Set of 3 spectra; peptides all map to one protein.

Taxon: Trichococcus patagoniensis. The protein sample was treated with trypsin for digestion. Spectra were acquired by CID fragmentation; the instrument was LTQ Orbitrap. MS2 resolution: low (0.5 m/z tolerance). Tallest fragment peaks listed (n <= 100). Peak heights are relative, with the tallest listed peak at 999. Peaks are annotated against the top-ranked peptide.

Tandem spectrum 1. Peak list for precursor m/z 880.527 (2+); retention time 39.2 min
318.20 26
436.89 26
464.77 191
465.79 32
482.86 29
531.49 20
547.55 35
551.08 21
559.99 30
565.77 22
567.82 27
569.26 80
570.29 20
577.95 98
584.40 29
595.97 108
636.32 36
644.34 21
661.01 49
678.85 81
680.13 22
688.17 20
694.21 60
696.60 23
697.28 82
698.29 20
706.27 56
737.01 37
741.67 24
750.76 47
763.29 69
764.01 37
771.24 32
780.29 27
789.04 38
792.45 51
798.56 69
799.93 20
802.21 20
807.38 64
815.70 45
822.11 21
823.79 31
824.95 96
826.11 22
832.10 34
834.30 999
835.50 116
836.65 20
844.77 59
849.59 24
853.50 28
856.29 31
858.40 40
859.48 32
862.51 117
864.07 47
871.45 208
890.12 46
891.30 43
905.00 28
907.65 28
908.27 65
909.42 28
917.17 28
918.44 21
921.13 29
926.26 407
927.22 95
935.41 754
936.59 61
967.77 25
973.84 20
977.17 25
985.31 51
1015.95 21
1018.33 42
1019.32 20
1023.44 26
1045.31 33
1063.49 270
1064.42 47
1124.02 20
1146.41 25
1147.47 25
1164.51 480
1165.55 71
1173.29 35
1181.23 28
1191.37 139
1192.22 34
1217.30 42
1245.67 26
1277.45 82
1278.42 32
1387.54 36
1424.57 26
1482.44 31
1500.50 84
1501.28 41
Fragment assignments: y8 = 834.30, y9 = 935.41, y11 = 1164.51, b8 = 926.26, y10 = 1063.49, precursor-H2O++ = 871.45, b4-H2O = 464.77, b11 = 1191.37, y8 M+1 = 835.50, b5 = 595.97, b5-H2O = 577.95, b8 M+1 = 927.22, b14 = 1500.50, b6 = 697.28, y12 = 1277.45, y5 = 569.26, y11 M+1 = 1165.55, b8-H2O = 908.27, y9 M+1 = 936.59, y10 M+1 = 1064.42, b13 = 1387.54, b11 M+1 = 1192.22, y12 M+1 = 1278.42, b4-H2O M+1 = 465.79, b4 = 482.86, b8-H2O M+1 = 909.42, b9 = 1023.44, y13 = 1424.57, y11-H2O = 1146.41, y5 M+1 = 570.29, b6 M+1 = 698.29
Best match: SFTFITKTPPAPVLLK [confident, 99%]

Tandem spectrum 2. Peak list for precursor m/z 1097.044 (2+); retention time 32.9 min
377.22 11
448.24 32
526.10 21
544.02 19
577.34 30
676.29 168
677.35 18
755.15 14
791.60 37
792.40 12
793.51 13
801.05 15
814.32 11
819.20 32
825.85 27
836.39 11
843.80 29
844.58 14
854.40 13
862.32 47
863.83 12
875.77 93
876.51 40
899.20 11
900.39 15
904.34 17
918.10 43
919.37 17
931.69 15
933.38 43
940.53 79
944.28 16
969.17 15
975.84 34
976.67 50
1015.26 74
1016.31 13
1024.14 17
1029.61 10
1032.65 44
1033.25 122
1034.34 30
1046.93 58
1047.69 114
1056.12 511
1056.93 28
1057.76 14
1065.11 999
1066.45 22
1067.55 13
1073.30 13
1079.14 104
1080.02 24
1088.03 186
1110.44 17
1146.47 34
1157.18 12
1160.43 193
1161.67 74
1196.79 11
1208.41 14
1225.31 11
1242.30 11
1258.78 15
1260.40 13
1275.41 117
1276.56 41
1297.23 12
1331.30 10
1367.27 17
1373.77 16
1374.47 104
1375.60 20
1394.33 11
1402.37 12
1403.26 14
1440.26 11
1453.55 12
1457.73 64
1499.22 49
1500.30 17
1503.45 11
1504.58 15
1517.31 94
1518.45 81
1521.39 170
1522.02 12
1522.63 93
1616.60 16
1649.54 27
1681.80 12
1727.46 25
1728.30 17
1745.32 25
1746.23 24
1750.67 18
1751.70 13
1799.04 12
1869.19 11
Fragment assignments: y11 = 1160.43, precursor-H2O++ = 1088.03, y14 = 1521.39, y6 = 676.29, b9 = 1033.25, y12 = 1275.41, y13 = 1374.47, b14 = 1517.31, y16++ = 875.77, b14 M+1 = 1518.45, y17++ = 940.53, b9-H2O = 1015.26, y8 = 862.32, y19++ = 1032.65, b8 = 918.10, y9 = 933.38, y12 M+1 = 1276.56, b10 = 1146.47, y18++ = 975.84, y4 = 448.24, b7 = 819.20, b9 M+1 = 1034.34, y5 = 577.34, y15 = 1649.54, b16-H2O = 1727.46, b5-H2O = 526.10, y13 M+1 = 1375.60, y6 M+1 = 677.35, b16-H2O M+1 = 1728.30
Best match: EIAETKM(ox)VDLNAADVEAAMR [confident, 99%]

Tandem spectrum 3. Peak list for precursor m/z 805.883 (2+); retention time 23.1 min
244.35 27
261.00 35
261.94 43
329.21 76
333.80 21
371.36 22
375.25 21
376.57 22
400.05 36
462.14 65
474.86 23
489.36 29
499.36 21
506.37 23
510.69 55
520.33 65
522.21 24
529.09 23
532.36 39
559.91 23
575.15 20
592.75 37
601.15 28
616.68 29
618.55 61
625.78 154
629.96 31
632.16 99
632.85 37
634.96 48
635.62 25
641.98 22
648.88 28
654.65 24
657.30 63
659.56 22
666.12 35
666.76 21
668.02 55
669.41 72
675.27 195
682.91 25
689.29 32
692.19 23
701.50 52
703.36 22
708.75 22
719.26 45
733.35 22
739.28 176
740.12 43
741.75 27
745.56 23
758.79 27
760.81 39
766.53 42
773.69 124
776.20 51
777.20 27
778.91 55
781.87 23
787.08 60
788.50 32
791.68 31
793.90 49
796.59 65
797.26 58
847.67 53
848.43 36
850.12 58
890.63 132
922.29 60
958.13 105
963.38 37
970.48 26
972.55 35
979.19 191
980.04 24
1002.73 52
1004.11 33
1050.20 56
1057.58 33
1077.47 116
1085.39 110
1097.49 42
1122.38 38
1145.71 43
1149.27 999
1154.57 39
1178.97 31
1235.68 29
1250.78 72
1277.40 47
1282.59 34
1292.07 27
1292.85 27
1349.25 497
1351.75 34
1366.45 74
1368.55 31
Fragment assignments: b11 = 1149.27, b13 = 1349.25, b13++ = 675.27, b9 = 979.19, b14++ = 739.28, b12++ = 625.78, y10 = 1077.47, y6 = 632.16, y4 = 462.14, y8 = 850.12, y2 = 261.94, b9 M+1 = 980.04, y5 = 575.15
Best match: M(ox)VEGTARSMGITVQD [confident, 99%]

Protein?
Large ribosomal subunit protein uL11 (rplK, A0A2T5IJA7).

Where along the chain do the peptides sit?
SFTFITKTPPAPVLLK (65-80), EIAETKMVDLNAADVEAAMR (107-126), MVEGTARSMGITVQD (127-141).

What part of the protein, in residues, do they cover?
Sequence coverage is 36% (51 of 141 residues).